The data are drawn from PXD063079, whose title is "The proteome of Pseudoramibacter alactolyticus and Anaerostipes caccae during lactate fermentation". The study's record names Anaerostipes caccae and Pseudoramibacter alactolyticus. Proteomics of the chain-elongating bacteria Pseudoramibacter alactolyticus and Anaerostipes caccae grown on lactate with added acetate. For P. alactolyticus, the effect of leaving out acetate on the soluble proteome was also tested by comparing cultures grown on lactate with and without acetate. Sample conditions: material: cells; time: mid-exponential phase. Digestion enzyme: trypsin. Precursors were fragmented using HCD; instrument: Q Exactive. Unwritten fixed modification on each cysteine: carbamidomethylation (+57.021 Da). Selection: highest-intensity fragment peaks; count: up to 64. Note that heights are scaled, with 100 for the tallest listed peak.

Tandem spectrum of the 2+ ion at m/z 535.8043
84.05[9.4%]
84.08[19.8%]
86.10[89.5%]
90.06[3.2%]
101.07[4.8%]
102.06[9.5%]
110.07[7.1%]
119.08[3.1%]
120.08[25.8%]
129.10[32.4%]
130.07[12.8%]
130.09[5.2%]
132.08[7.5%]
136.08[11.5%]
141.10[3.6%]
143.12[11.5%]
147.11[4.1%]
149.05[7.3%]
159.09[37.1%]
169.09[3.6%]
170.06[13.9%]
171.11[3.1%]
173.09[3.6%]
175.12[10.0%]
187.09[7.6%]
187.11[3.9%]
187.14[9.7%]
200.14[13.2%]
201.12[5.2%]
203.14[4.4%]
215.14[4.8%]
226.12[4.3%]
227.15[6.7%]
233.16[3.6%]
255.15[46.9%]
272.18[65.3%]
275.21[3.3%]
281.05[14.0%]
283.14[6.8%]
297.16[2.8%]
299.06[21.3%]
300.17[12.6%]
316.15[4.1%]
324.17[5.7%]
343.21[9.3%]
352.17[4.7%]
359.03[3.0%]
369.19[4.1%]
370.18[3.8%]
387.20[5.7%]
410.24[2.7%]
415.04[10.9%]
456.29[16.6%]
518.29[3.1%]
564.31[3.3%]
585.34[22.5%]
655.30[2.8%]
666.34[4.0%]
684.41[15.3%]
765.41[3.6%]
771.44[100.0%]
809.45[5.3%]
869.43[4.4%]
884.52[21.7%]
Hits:
#1 WLSVELAPR, very strong, 99%
Molecular formula: C50H79N13O13 | Matched intensity: 59% | Bond coverage: 8 of 8 | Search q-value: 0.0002 | Protein: HPr kinase/phosphorylase (hprK, B0MAR1) | Position in protein: 132-140 | Organism: Anaerostipes caccae | Observed mass: 1069.594 Da | Order taken from the database: none
Explained peaks:
84.05[9.4%] immonium E-H2O
84.08[19.8%] unknown
86.10[89.5%] immonium L/I
90.06[3.2%] unknown
101.07[4.8%] unknown
102.06[9.5%] immonium E
110.07[7.1%] unknown
119.08[3.1%] unknown
120.08[25.8%] unknown
129.10[32.4%] unknown
130.07[12.8%] unknown
130.09[5.2%] unknown
132.08[7.5%] unknown
136.08[11.5%] unknown
141.10[3.6%] unknown
143.12[11.5%] unknown
147.11[4.1%] unknown
149.05[7.3%] unknown
159.09[37.1%] immonium W
169.09[3.6%] unknown
170.06[13.9%] unknown
171.11[3.1%] unknown
173.09[3.6%] unknown
175.12[10.0%] y1
187.09[7.6%] unknown
187.11[3.9%] internal SV
187.14[9.7%] unknown
200.14[13.2%] unknown
201.12[5.2%] internal LS
203.14[4.4%] unknown
215.14[4.8%] unknown
226.12[4.3%] unknown
227.15[6.7%] unknown
233.16[3.6%] unknown
255.15[46.9%] y2-NH3
272.18[65.3%] y2
275.21[3.3%] unknown
281.05[14.0%] unknown
283.14[6.8%] unknown
297.16[2.8%] unknown
299.06[21.3%] unknown
300.17[12.6%] b2
316.15[4.1%] internal SVE
324.17[5.7%] unknown
343.21[9.3%] y3
352.17[4.7%] unknown
359.03[3.0%] unknown
369.19[4.1%] b3-H2O
370.18[3.8%] unknown
387.20[5.7%] b3
410.24[2.7%] unknown
415.04[10.9%] unknown
456.29[16.6%] y4
518.29[3.1%] unknown
564.31[3.3%] unknown
585.34[22.5%] y5
655.30[2.8%] unknown
666.34[4.0%] unknown
684.41[15.3%] y6
765.41[3.6%] unknown
771.44[100.0%] y7
809.45[5.3%] unknown
869.43[4.4%] unknown
884.52[21.7%] y8